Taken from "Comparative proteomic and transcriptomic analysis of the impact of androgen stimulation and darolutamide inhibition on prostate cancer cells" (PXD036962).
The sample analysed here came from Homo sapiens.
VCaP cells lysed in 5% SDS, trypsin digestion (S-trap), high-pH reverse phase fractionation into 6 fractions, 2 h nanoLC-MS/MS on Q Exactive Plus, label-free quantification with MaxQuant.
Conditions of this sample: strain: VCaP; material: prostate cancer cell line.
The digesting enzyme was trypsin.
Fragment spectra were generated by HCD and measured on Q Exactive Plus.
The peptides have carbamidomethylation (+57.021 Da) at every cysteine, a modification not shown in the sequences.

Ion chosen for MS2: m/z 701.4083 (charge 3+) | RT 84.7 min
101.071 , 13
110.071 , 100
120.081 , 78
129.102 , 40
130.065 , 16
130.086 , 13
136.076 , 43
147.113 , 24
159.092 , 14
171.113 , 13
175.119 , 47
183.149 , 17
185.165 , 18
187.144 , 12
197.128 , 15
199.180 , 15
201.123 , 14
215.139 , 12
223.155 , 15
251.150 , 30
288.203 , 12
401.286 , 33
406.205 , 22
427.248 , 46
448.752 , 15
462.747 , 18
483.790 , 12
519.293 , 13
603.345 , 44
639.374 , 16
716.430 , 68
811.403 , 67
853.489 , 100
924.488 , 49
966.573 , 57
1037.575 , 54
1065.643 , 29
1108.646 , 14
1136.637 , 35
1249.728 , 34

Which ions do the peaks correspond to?
mz,ion
110.071,imm(H)
175.119,y1
201.123,internal-LS
223.155,internal-LH-CO
251.150,internal-LH
288.203,y2
401.286,y3
406.205,b7^2
427.248,y7^2
462.747,b8^2
483.790,y8^2
519.293,b9^2
603.345,y5
716.430,y6
811.403,b7
853.489,y7
924.488,b8
966.573,y8
1037.575,b9
1065.643,y9
1108.646,a10
1136.637,b10
1249.728,b11

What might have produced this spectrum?
LRNPTNDLLVLHLSDLIR, 0.99

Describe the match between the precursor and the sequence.
The error is +1.1 ppm relative to the theoretical m/z of 701.4075.